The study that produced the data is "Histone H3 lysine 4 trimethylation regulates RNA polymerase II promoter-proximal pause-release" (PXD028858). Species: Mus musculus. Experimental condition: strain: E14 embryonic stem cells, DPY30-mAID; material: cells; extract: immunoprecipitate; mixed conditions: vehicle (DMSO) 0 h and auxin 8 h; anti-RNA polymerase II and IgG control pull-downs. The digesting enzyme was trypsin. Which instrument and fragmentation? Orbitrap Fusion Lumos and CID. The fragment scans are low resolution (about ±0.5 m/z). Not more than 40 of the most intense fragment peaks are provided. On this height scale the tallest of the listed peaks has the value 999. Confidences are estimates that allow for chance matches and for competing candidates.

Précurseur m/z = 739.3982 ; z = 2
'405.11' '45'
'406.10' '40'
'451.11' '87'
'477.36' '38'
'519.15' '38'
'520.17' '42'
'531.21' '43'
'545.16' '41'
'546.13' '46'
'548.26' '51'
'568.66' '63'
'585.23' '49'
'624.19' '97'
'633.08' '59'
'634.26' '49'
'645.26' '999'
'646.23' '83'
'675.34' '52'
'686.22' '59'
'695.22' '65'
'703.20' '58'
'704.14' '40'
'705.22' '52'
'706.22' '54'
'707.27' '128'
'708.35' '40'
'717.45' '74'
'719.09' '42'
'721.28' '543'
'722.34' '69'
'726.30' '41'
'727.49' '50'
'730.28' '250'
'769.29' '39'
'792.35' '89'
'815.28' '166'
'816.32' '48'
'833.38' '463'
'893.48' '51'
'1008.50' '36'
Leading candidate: IVEQDTM[Oxidation]PPK[TMTpro] (0.99)
Molecular formula: C58[13C]7H109N13[15N]2O21S
Monoisotopic mass: 1476.7819 Da
Precursor mass error: -0.0 ppm
Bond coverage: 6 of 9
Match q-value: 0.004
Observed mass: 1476.782 Da
Order not shown by the fragments: I1-Q4
Explained peaks: 451.11 is y1; 531.21 is y2-17; 548.26 is y2; 585.23 is b5; 624.19 is y8-18^2; 645.26 is y3; 646.23 is y3 13C; 686.22 is b6; 730.28 is p-18^2; 792.35 is y4; 815.28 is b7-18; 833.38 is b7; 893.48 is y5; 1008.50 is y6